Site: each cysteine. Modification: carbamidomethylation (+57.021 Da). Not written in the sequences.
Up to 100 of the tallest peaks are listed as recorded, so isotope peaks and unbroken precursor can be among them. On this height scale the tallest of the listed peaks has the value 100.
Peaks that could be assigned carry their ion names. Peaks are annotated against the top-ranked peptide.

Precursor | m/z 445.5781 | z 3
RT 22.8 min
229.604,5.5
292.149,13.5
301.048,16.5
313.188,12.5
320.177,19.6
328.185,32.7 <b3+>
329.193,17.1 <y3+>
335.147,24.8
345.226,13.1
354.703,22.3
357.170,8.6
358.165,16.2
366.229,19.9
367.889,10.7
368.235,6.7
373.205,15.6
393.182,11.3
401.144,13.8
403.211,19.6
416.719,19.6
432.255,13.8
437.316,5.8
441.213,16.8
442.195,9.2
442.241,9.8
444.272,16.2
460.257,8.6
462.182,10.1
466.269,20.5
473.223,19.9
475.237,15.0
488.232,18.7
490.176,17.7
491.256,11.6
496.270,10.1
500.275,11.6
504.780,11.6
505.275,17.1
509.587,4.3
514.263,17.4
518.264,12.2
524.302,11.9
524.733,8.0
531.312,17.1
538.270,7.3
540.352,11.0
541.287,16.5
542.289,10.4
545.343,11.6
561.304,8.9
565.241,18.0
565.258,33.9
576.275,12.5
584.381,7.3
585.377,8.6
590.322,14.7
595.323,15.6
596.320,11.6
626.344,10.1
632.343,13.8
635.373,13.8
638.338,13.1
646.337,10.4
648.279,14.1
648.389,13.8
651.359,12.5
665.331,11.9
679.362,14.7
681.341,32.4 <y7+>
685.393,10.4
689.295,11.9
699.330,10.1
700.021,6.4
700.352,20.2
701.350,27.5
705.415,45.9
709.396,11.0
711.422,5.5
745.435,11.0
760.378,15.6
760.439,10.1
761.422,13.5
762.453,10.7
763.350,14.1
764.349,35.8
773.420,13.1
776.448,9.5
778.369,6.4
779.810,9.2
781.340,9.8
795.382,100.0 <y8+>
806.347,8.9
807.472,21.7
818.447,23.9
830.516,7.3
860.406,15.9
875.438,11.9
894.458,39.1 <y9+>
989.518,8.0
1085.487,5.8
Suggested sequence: IDVLVNSAGHGPR (90%)
Molecular formula: C57H95N19O18
Calculated monoisotopic mass: 1333.7102 Da
Precursor mass error: +1.7 ppm
Protein: Oxidoreductase, short-chain dehydrogenase/reductase family (BruAb1_0734, Q57E26)
Protein's organism: Brucella abortus
Residues the ladder does not order: I1-V3, S7-H10, G11-R13

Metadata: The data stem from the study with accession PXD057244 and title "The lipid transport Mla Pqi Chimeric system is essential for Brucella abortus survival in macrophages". The origin of the sample is Brucella abortus. Recorded for this sample: material: cell lysate; extract: Strep-tag affinity pull-down of MpcA (MagStrep XT beads). Cleaved with trypsin. MS instrument: timsTOF Pro.